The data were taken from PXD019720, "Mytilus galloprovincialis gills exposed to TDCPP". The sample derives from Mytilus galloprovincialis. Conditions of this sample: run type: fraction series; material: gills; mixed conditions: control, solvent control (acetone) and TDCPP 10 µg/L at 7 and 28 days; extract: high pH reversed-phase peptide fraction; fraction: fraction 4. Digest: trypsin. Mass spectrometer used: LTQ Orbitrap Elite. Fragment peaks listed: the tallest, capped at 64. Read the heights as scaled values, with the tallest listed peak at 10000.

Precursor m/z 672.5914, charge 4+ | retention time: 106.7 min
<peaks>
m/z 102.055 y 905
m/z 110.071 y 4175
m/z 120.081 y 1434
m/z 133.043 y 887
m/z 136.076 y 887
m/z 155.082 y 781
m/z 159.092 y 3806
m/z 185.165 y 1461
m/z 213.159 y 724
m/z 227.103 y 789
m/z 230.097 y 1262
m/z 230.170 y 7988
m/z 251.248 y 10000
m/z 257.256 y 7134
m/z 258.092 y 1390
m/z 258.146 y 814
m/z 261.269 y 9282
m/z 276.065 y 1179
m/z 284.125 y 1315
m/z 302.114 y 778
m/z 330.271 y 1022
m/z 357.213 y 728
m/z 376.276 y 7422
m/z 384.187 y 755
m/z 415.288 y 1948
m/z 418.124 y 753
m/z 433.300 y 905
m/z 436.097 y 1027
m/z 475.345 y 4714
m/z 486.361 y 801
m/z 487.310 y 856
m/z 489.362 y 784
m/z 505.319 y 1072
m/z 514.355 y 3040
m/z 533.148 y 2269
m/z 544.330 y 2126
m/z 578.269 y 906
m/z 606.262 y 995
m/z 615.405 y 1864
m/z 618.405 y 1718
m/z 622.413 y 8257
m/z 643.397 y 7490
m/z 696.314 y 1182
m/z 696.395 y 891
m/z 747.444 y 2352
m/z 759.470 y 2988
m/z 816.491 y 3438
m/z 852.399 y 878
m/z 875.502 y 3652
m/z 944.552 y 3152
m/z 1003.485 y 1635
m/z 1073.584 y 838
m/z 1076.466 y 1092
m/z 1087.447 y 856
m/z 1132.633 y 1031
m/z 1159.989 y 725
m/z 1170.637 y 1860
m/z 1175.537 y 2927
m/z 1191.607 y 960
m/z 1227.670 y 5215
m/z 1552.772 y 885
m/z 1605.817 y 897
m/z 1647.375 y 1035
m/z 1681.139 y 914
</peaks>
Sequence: VGK(tmt)EPC(cam)C(cam)DWVGPEGAGHFVK(tmt) - secure
Modifications: a TMT 6/10/11-plex tag on K3, carbamidomethylation on C6, carbamidomethylation on C7 and a TMT 6/10/11-plex tag on K20
Formula: C114[13C]8H185N29[15N]2O33S2
Monoisotopic mass: 2686.3402 Da
Share of listed intensity explained: 61%
From protein: 6-phosphogluconate dehydrogenase, decarboxylating (MGAL_10B021916, A0A8B6H4C2)
Location: 211-230
Residues whose order the peaks leave open: V1-K3, P5-D8, W9-V10, G14-A15
Identified fragments:
<peaks>
m/z 102.055 y 905 assignment E immonium
m/z 110.071 y 4175 assignment H immonium
m/z 120.081 y 1434 assignment F immonium
m/z 133.043 y 887 assignment C(cam) immonium
m/z 136.076 y 887 assignment ?
m/z 155.082 y 781 assignment int(GP)
m/z 159.092 y 3806 assignment W immonium
m/z 185.165 y 1461 assignment ?
m/z 213.159 y 724 assignment ?
m/z 227.103 y 789 assignment int(EP)
m/z 230.097 y 1262 assignment int(PC(cam)-CO)
m/z 230.170 y 7988 assignment whole tag
m/z 251.248 y 10000 assignment ?
m/z 257.256 y 7134 assignment ?
m/z 258.092 y 1390 assignment int(PC(cam))
m/z 258.146 y 814 assignment ?
m/z 261.269 y 9282 assignment ?
m/z 276.065 y 1179 assignment int(C(cam)D)
m/z 284.125 y 1315 assignment int(GPE)
m/z 302.114 y 778 assignment int(DW)
m/z 330.271 y 1022 assignment ?
m/z 357.213 y 728 assignment ?
m/z 376.276 y 7422 assignment y1
m/z 384.187 y 755 assignment ?
m/z 415.288 y 1948 assignment int(GK(tmt))
m/z 418.124 y 753 assignment int(PC(cam)C(cam))
m/z 433.300 y 905 assignment ?
m/z 436.097 y 1027 assignment int(C(cam)C(cam)D)
m/z 475.345 y 4714 assignment y2
m/z 486.361 y 801 assignment a3
m/z 487.310 y 856 assignment int(K(tmt)E)
m/z 489.362 y 784 assignment ?
m/z 505.319 y 1072 assignment ?
m/z 514.355 y 3040 assignment b3
m/z 533.148 y 2269 assignment int(PC(cam)C(cam)D)
m/z 544.330 y 2126 assignment int(GK(tmt)E)
m/z 578.269 y 906 assignment ?
m/z 606.262 y 995 assignment ?
m/z 615.405 y 1864 assignment a4
m/z 618.405 y 1718 assignment ?
m/z 622.413 y 8257 assignment y3
m/z 643.397 y 7490 assignment b4
m/z 696.314 y 1182 assignment ?
m/z 696.395 y 891 assignment ?
m/z 747.444 y 2352 assignment ?
m/z 759.470 y 2988 assignment y4
m/z 816.491 y 3438 assignment y5
m/z 852.399 y 878 assignment ?
m/z 875.502 y 3652 assignment ?
m/z 944.552 y 3152 assignment y7
m/z 1003.485 y 1635 assignment ?
m/z 1073.584 y 838 assignment y8
m/z 1076.466 y 1092 assignment ?
m/z 1087.447 y 856 assignment ?
m/z 1132.633 y 1031 assignment ?
m/z 1159.989 y 725 assignment ?
m/z 1170.637 y 1860 assignment y9
m/z 1175.537 y 2927 assignment b8
m/z 1191.607 y 960 assignment ?
m/z 1227.670 y 5215 assignment y10
m/z 1552.772 y 885 assignment ?
m/z 1605.817 y 897 assignment ?
m/z 1647.375 y 1035 assignment ?
m/z 1681.139 y 914 assignment ?
</peaks>